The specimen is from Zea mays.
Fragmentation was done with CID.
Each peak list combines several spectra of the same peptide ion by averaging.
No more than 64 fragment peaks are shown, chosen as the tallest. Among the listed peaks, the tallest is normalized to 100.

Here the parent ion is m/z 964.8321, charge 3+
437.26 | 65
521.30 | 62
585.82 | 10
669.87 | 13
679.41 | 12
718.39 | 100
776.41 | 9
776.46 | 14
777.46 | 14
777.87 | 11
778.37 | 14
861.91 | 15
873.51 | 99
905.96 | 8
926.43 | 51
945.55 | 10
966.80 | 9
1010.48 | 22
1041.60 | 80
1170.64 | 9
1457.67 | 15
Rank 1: ITIYVEHPEPYDPPAEPAPPPPQPLK (prob. 90%)
Modifications: none | Chemical formula: C137H202N30O39 | Monoisotopic mass: 2891.4745 Da | Share of listed intensity explained: 96% | Bonds covered: 8 of 25 | Stretches of unproven order: I1-E9, P10-D12, P14-A15, P17-A18, P21-K26
Assigned peaks:
- 437.26: y8++
- 521.30: y10++
- 585.82: y11++
- 669.87: y13++
- 679.41: y6
- 718.39: y14++
- 776.46: y7
- 777.46: y7 isotope
- 777.87: b13++
- 778.37: b13++ isotope
- 861.91: b15++
- 873.51: y8
- 905.96: y17++
- 926.43: b16++
- 1010.48: b18++
- 1041.60: y10
- 1170.64: y11
- 1457.67: b12